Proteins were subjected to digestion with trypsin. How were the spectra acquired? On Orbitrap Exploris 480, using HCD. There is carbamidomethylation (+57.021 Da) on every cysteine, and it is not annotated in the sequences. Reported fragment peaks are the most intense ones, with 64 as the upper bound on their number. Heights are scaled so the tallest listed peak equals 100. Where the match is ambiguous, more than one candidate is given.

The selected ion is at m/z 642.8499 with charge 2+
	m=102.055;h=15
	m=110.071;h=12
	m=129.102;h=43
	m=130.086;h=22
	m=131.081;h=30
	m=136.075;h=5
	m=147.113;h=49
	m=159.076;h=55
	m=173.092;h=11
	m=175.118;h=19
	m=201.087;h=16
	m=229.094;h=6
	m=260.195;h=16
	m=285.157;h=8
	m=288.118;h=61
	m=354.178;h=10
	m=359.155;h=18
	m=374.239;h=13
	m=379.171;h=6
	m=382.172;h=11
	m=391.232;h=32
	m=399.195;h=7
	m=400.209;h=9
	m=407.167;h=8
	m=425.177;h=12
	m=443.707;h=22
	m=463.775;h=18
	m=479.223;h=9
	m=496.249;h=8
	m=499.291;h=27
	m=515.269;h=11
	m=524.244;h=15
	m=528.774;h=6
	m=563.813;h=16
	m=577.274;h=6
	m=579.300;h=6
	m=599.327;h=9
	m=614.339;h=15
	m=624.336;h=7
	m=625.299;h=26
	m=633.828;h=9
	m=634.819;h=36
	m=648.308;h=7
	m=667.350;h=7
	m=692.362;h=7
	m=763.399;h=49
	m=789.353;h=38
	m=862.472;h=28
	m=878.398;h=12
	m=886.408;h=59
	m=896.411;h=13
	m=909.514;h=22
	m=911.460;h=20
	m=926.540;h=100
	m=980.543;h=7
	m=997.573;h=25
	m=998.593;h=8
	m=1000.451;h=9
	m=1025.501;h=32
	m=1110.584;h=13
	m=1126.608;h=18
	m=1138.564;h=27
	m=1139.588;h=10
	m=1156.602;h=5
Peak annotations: {"y1 +K": 147.11, "y2 +L": 260.20, "y3 +N": 374.24, "y8": 926.54, "y8^2": 463.78, "y9 +A": 997.57, "y9^2": 499.29, "y10 +E": 1126.61, "y10^2": 563.81, "y11^2 +A": 599.33, "b2 +SA": 159.08, "b3 +E": 288.12, "b4 +A": 359.16, "b9": 911.46, "b10 +N": 1025.50, "b11 +L": 1138.56, "y1-H2O": 129.10, "y1-NH3": 130.09, "y8-NH3": 909.51, "y9-NH3": 980.54, "a2": 131.08, "a11": 1110.58, "internal AE-CO": 173.09, "internal AE": 201.09, "internal PGRLEN": 667.35, "imm(E)": 102.06}
Proposed peptide: SAEAPGRLENLK - secure
Calculated monoisotopic mass: 1283.6834 Da; Matched intensity: 55%; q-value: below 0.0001; Measured neutral mass: 1283.685 Da; Residues the ladder does not order: P5-E9
Probably mixed in: ETGHVAATEPFK (2+), giving y3 391.23, b4 425.18, b5 524.24, y6 692.36, y7 763.40, b9 896.41